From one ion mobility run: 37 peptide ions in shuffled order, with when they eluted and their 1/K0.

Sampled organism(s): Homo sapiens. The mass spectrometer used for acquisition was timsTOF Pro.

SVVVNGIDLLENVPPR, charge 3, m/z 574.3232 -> 1/K0 0.894, RT 60.5 min
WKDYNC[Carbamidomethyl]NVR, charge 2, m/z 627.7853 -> 1/K0 0.939, RT 22.9 min
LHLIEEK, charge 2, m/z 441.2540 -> 1/K0 0.834, RT 26.0 min
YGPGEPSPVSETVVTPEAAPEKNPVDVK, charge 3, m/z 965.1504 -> 1/K0 1.058, RT 57.1 min
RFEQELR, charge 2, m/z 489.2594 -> 1/K0 0.839, RT 20.1 min
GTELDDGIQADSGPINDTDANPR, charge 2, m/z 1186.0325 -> 1/K0 1.229, RT 52.6 min
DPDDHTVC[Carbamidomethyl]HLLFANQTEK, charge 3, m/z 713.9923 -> 1/K0 0.905, RT 52.3 min
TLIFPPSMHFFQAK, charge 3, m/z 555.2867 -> 1/K0 0.817, RT 78.6 min
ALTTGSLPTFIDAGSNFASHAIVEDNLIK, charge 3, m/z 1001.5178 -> 1/K0 1.075, RT 97.6 min
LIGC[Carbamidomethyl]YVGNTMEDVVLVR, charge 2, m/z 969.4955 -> 1/K0 1.173, RT 80.5 min
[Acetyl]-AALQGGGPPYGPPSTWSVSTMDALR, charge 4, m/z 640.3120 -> 1/K0 0.814, RT 82.8 min
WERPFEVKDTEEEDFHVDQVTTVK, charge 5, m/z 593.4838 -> 1/K0 0.927, RT 58.4 min
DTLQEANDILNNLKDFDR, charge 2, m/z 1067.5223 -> 1/K0 1.239, RT 91.8 min
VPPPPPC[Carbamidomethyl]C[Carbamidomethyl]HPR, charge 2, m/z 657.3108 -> 1/K0 0.932, RT 19.8 min
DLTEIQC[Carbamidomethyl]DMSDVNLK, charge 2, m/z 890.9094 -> 1/K0 1.105, RT 70.7 min
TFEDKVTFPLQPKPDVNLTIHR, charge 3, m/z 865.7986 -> 1/K0 1.012, RT 64.7 min
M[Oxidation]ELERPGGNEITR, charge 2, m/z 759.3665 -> 1/K0 1.015, RT 27.7 min
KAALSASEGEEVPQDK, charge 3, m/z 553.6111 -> 1/K0 0.815, RT 26.8 min
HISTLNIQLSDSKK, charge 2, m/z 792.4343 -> 1/K0 1.090, RT 36.2 min
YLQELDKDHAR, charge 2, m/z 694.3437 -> 1/K0 1.000, RT 23.2 min
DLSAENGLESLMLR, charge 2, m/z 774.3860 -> 1/K0 1.047, RT 83.4 min
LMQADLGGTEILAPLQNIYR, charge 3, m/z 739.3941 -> 1/K0 0.928, RT 95.1 min
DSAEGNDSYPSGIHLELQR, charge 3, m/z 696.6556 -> 1/K0 0.965, RT 54.9 min
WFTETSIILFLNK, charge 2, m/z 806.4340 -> 1/K0 1.073, RT 100.6 min
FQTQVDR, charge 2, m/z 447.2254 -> 1/K0 0.798, RT 21.2 min
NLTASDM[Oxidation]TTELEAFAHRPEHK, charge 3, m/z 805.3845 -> 1/K0 0.983, RT 44.7 min
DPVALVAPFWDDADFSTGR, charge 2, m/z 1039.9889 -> 1/K0 1.169, RT 100.9 min
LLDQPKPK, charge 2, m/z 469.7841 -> 1/K0 0.848, RT 18.7 min
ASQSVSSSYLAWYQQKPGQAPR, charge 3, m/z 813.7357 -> 1/K0 1.031, RT 53.6 min
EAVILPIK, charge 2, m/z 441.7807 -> 1/K0 0.780, RT 53.7 min
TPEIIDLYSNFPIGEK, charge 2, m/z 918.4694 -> 1/K0 1.118, RT 88.1 min
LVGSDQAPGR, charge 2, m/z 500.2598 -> 1/K0 0.816, RT 21.3 min
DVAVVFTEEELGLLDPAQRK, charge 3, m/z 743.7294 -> 1/K0 0.975, RT 79.3 min
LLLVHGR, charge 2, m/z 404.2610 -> 1/K0 0.818, RT 26.5 min
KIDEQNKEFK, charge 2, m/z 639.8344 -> 1/K0 0.928, RT 10.9 min
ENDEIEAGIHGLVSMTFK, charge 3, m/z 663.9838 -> 1/K0 0.950, RT 85.3 min
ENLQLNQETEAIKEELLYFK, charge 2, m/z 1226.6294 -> 1/K0 1.328, RT 88.3 min